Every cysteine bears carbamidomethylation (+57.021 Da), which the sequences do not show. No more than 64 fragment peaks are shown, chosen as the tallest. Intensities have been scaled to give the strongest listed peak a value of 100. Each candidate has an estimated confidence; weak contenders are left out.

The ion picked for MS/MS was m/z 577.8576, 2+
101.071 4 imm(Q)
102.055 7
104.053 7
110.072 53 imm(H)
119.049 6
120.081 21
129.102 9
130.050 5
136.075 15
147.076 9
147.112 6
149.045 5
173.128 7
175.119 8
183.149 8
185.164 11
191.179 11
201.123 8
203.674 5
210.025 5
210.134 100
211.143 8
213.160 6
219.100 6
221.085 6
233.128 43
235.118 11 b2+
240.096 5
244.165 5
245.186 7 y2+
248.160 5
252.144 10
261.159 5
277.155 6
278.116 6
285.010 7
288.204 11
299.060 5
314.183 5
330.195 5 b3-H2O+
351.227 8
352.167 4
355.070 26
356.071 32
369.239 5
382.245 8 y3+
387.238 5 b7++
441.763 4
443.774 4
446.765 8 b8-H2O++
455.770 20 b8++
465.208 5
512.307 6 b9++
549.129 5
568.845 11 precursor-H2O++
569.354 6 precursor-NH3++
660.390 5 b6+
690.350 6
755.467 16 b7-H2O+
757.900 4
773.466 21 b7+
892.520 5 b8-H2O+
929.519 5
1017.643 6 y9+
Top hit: HPLQALLHLL - confident, 98%
Theoretical neutral mass: 1153.6972 Da; Matched intensity: 29%; Bond coverage: 6 of 9; Protein: D-2-hydroxyglutarate dehydrogenase (VC_1198, Q9KSQ8); Protein positions: 1012-1021; Order not fixed by the main ion series: L3-L6

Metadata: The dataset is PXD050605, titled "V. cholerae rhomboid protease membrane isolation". organism=Vibrio cholerae O1 biovar El Tor str. N16961. Recorded for this sample: strain: N16961; material: membrane fraction; fraction: gel band 10. The proteins underwent trypsin digestion. Mass spectrometer: Orbitrap Fusion Lumos.